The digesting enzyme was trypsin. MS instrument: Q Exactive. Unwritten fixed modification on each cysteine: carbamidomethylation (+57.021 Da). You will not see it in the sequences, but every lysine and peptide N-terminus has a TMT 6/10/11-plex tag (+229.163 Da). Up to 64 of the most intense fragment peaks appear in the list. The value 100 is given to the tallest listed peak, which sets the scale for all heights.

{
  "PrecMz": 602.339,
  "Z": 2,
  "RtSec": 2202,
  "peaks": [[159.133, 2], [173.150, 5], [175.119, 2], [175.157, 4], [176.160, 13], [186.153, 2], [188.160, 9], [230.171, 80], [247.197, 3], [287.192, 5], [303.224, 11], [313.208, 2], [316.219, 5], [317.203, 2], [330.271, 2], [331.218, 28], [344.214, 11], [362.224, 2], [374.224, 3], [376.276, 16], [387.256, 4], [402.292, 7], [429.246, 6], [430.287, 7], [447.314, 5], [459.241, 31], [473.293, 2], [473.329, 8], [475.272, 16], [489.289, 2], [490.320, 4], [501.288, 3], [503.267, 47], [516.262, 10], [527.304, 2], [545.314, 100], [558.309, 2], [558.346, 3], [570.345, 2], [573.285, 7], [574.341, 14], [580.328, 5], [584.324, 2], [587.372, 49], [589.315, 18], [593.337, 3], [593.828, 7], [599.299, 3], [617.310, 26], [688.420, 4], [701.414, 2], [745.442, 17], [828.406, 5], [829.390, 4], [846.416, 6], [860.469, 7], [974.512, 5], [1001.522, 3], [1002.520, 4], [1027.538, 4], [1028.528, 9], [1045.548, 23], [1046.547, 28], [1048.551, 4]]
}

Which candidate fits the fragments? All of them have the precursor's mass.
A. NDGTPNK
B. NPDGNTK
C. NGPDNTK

Answer: A
Matched ions (b and y): 11 for A, 4 for B and 4 for C.

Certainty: 99%
Fragment assignments:
230.171	whole tag
316.219	a1
344.214	b1
376.276	y1
459.241	b2
473.293	y2-NH3
490.320	y2
516.262	b3
570.345	y3-NH3
587.372	y3
589.315	a4
593.337	prec-H2O²⁺
593.828	prec-NH3²⁺
599.299	b4-H2O
617.310	b4
688.420	y4
745.442	y5
828.406	b6
860.469	y6